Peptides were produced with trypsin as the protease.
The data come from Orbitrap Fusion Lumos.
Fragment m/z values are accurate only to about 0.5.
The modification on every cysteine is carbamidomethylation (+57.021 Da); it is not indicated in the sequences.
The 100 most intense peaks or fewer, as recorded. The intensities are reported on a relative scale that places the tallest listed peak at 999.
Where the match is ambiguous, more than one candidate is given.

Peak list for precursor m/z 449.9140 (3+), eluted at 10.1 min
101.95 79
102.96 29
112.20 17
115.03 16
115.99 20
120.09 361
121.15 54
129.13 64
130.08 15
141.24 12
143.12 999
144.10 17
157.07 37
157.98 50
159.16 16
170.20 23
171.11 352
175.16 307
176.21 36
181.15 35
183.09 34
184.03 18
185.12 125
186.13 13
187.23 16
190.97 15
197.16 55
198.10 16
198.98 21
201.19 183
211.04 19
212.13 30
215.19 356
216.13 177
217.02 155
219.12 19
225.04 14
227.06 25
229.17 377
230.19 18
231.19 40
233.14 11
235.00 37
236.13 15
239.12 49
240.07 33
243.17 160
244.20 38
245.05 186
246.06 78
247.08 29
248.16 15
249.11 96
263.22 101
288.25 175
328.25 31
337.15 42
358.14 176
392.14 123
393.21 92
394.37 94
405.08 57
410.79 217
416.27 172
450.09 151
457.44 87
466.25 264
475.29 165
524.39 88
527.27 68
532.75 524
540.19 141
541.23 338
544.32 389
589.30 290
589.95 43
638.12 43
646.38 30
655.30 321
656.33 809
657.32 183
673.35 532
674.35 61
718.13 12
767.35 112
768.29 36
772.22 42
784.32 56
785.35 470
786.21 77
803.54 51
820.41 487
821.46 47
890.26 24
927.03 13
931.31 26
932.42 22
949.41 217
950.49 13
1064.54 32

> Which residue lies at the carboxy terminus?
Arginine [R].

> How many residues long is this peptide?
Length: 11 residues.

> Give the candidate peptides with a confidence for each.
AVIDEFEQKLR (confidence 99%)

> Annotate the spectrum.
y1 +R 175.16, y2 +L 288.25, y3 +K 416.27, y4 +Q 544.32, y5 +E 673.35, y5(2+) 337.15, y6 +F 820.41, y6(2+) 410.79, y7 +E 949.41, y7(2+) 475.29, y8 +D 1064.54, y8(2+) 532.75, y9(2+) +I 589.30, b2 +AV 171.11, y1-18 157.07, y4-17 527.27, y7-18(2+) 466.25, a2 143.12, F immonium 120.09, y5 iso1 674.35, y6 iso1 821.46, y7 iso1 950.49

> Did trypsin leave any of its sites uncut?
The count is 1, after K9.